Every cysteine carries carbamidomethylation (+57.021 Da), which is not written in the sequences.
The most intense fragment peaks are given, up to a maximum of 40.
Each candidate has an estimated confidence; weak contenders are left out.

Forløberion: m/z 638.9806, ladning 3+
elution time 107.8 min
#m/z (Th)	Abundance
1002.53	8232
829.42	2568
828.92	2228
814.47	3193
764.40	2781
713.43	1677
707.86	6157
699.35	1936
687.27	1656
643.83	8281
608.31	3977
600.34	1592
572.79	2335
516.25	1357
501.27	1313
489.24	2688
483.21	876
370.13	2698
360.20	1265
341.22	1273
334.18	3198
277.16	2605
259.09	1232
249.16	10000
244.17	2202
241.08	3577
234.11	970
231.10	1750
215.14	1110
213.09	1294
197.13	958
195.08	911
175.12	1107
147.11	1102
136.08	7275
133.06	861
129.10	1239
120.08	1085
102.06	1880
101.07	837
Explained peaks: y1 = 175.12, y4 = 360.20, y5 = 489.24, y10(2+) = 516.25, y11(2+) = 572.79, y12(2+) = 608.31, y13(2+) = 643.83, y14(2+) = 707.86, y15(2+) = 764.40, y16(2+) = 828.92, b2 = 259.09, y14-17(2+) = 699.35, b2-18 = 241.08, b3-18 = 370.13, b4-18 = 483.21, a1 = 102.06, a2 = 231.10, immonium Q = 101.07, y16(2+)+i = 829.42
Candidate: EEELQAALARAEDEGGAR
Reliability: very strong
Theoretical neutral mass: 1913.9079 Da | Precursor error: +6.3 ppm | Intensity explained: 48% | Cleavages seen: 10 of 17 | Source protein: Myosin-14 (MYH14, Q7Z406) | Taxon: Homo sapiens | Order not fixed by the main ion series: A9-D13, G15-A17

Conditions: The biological source of the sample is Homo sapiens. The sample: method: Q Exactive, LC-MS/MS. Digested with trypsin. Precursors were fragmented using HCD.